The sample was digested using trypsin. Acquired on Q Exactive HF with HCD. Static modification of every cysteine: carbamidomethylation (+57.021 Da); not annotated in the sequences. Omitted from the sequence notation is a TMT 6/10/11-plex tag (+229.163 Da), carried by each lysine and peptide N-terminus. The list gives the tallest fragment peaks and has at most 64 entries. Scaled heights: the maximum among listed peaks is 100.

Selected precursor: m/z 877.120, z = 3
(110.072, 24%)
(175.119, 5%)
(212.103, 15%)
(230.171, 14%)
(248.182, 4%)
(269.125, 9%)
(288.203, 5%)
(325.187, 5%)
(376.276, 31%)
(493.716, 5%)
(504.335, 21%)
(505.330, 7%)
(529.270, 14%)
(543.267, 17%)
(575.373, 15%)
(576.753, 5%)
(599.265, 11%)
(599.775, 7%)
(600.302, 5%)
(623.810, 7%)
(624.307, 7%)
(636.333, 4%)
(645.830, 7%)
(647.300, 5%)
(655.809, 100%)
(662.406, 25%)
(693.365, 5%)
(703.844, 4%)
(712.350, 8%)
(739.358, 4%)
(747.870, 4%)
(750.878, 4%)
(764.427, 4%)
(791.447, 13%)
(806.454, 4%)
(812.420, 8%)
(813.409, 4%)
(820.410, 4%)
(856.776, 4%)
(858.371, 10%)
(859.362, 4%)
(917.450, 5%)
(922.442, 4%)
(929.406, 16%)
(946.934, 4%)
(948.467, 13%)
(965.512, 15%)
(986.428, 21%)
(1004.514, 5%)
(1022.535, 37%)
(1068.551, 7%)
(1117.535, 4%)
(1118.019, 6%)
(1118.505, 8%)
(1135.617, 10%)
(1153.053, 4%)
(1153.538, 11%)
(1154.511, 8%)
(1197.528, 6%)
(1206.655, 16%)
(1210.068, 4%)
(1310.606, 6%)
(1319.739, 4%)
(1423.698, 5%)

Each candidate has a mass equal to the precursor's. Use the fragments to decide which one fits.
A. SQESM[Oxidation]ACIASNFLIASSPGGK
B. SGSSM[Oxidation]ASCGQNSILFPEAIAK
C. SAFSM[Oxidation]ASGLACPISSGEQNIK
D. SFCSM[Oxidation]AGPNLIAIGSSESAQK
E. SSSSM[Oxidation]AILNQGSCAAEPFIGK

D
The b and y ions that match come to 3 for A, 1 for B, 2 for C, 17 for D and 2 for E.

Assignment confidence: 99%
Fragment annotation:
* 376.28 = y1+
* 504.34 = y2+
* 575.37 = y3+
* 662.41 = y4+
* 791.45 = y5+
* 965.51 = y7+
* 1022.54 = y8+
* 1135.62 = y9+
* 1206.66 = y10+
* 1319.74 = y11+
* 624.31 = b3+
* 858.37 = b5+
* 929.41 = b6+
* 986.43 = b7+
* 1197.53 = b9+
* 1310.61 = b10+
* 1423.70 = b11+
* 1004.51 = y8-H2O+
* 212.10 = internal PN
* 269.13 = internal GPN
* 325.19 = internal PNL
* 230.17 = cleaved tag